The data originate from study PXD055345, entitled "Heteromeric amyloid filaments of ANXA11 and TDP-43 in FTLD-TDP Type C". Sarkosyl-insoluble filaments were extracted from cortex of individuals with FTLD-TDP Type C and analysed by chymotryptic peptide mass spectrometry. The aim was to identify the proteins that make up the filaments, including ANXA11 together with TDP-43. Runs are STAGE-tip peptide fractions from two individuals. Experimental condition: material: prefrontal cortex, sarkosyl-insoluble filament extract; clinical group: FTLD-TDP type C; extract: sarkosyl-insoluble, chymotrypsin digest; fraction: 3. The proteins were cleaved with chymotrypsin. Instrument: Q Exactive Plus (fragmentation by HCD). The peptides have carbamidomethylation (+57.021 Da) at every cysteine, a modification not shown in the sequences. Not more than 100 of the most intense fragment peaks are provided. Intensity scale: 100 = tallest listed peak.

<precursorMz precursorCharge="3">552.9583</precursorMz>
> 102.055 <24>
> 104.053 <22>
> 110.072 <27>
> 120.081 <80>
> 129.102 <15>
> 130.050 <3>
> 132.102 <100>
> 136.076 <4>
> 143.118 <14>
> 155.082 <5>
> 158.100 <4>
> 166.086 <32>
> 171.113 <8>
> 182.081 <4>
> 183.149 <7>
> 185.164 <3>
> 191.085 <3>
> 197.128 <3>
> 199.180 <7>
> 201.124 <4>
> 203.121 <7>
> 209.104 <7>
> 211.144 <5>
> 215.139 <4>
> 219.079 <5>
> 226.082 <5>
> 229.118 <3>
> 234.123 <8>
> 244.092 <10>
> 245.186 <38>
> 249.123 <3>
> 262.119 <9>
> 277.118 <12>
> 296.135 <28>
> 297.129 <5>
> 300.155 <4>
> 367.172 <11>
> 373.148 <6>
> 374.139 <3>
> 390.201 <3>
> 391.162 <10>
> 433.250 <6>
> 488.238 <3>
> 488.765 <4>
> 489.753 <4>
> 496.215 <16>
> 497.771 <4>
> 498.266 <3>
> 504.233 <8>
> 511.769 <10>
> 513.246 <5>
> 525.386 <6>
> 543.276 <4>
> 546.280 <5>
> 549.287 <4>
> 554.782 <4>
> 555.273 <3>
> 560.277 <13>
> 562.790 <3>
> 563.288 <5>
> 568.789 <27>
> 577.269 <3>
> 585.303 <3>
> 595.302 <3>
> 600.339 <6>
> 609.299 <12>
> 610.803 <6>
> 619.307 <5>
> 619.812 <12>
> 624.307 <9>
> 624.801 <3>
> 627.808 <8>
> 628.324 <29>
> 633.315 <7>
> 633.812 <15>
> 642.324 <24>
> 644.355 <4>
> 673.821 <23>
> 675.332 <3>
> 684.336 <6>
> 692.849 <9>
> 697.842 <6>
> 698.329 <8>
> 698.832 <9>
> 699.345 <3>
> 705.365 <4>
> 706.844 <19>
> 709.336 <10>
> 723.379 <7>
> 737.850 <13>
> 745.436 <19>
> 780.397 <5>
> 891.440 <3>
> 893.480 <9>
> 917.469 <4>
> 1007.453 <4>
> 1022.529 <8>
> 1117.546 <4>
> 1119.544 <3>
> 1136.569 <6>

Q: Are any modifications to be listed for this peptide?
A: The answer is no.

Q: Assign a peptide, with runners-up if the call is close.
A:
1. TGHAEKVGIENFELL (almost certain)

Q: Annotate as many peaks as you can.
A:
m/z 132.10: y1
m/z 120.08: immonium F
m/z 245.19: y2
m/z 296.14: b3
m/z 568.79: b11++
m/z 110.07: immonium H
m/z 102.06: immonium E
m/z 642.32: b12++
m/z 706.84: b13++
m/z 496.22: b5
m/z 633.81: b12-NH3++
m/z 143.12: internal-GI-CO
m/z 560.28: b11-NH3++
m/z 277.12: internal-FE
m/z 367.17: b4
m/z 244.09: internal-EN
m/z 391.16: internal-ENF
m/z 511.77: b10++
m/z 893.48: b9
m/z 262.12: internal-NF
m/z 624.31: b6
m/z 698.83: b13-NH3++ 13C
m/z 1022.53: b10
m/z 171.11: internal-GI
m/z 698.33: b13-NH3++
m/z 234.12: internal-NF-CO
m/z 633.32: b12-H2O++
m/z 723.38: b7
m/z 209.10: internal-HA
m/z 373.15: internal-ENF-H2O
m/z 1136.57: b11
m/z 697.84: b13-H2O++
m/z 780.40: b8
m/z 226.08: internal-EN-H2O
m/z 705.37: b7-H2O
m/z 917.47: y8-NH3
m/z 300.16: internal-GIE
m/z 249.12: internal-FE-CO
m/z 1119.54: b11-NH3
m/z 390.20: internal-FEL

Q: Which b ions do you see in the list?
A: b3, b4, b5, b6, b7, b8, b9, b10, b11, b12 and b13.

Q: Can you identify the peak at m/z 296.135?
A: Ion: b3. m/z: 296.135. Corresponds to the first 3 residues (TGH), charge 1+.

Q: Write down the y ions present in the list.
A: y1 and y2.

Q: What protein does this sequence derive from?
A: Ribosomal protein S6 kinase alpha-5 (RPS6KA5, O75582), residues 38 to 52.